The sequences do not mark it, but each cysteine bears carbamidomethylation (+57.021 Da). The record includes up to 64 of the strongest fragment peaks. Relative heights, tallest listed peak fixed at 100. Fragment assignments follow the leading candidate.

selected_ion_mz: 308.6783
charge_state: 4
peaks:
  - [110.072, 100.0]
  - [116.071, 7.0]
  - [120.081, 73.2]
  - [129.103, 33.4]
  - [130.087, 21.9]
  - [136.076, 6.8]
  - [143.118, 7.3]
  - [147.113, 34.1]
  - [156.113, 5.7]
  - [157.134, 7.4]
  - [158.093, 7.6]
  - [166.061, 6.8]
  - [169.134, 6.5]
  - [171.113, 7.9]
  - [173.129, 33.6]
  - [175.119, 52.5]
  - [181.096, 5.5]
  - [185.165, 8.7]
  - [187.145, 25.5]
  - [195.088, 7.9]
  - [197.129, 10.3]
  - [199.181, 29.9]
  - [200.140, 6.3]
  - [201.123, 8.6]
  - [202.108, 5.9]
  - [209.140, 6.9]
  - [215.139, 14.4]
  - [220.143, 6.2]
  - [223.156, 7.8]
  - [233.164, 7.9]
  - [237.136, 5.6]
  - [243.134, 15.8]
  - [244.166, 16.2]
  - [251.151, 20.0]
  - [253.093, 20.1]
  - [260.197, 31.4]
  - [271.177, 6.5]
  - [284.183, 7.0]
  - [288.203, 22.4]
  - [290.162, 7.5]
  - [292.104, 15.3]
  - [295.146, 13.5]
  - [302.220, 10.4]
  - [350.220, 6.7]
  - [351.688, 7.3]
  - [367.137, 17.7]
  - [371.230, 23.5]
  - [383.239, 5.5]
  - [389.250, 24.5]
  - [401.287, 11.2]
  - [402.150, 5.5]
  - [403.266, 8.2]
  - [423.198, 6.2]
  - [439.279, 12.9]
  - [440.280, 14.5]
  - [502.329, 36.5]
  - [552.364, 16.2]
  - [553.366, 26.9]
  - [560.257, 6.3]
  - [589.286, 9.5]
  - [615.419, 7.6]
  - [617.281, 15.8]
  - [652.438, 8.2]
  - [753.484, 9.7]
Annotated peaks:
  175.119 y_1 +R
  288.203 y_2 +I
  389.250 y_3 +T
  502.329 y_4 +I
  615.419 y_5 +L
  423.198 b_4
  617.281 b_6 +GH
  158.093 y_1-17
  271.177 y_2-17
  292.104 b_3-18
  589.286 a_6
  110.072 imm. H
Top candidate: GDHLGHLITIR (confidence 99%)
PTMs: none | Chemical formula: C54H90N18O15 | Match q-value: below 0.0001 | From protein: DNA replication licensing factor MCM7 (MCM7, Q7SD07) | Protein positions: 217-227

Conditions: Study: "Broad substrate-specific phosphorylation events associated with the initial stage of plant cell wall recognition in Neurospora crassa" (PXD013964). Organism: Neurospora crassa. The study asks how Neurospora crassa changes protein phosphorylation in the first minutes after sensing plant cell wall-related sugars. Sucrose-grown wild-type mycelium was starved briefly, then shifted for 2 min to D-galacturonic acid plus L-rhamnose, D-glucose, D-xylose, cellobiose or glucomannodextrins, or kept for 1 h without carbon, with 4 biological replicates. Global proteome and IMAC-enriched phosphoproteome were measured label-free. Sample conditions: strain: FGSC 2489; genotype: wild type; medium: Vogel's salts, pre-grown on 2% sucrose; treatment: D-galacturonic acid + L-rhamnose; dose: 1 mM each; time: 2 minute. Digestion protease: trypsin. These spectra were measured on Q Exactive.